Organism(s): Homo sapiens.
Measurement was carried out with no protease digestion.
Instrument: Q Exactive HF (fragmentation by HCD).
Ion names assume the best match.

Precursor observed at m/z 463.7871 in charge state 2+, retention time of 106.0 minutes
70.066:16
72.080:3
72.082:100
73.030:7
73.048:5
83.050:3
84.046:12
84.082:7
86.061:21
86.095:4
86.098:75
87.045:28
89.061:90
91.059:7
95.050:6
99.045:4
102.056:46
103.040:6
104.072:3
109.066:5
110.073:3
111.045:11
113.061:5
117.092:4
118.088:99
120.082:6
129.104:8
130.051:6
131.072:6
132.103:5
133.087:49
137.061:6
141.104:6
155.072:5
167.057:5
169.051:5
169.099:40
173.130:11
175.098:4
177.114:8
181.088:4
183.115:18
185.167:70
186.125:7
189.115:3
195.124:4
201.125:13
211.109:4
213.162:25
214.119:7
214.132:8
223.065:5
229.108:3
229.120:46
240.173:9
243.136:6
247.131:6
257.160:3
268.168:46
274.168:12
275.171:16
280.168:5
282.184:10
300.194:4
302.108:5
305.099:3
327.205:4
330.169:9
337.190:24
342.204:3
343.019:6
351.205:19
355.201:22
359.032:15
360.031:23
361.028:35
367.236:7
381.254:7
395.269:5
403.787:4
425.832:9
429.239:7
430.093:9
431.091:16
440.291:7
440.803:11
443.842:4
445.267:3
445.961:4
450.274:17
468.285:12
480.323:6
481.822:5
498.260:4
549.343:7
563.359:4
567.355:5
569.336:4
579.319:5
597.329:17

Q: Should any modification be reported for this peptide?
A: No reportable modification.

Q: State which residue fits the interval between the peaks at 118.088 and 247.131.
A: For a gap of 129.043, the match is glutamate (E), with residue mass 129.043.

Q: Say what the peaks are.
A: 118.088 = y1; 247.131 = y2; 213.162 = b2; 381.254 = b4; 480.323 = b5; 567.355 = b6; 229.120 = y2-H2O; 342.204 = y3-H2O; 429.239 = y4-H2O; 549.343 = b6-H2O; 185.167 = a2; 268.168 = int PAV; 282.184 = int LPA; 300.194 = int VSL; 330.169 = int SLE; 355.201 = int PAVS; 468.285 = int PAVSL; 597.329 = int PAVSLE; 70.066 = immonium P; 72.080 = immonium V; 84.046 = immonium E-H2O; 86.098 = immonium L/I; 102.056 = immonium E

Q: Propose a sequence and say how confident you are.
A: {"VLPAVSLEV": "99%"}

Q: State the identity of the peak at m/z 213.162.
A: The ion b2 gives the peak at m/z 213.162; it corresponds to the first 2 residues (VL), charge 1+.

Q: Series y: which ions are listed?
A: y1 and y2.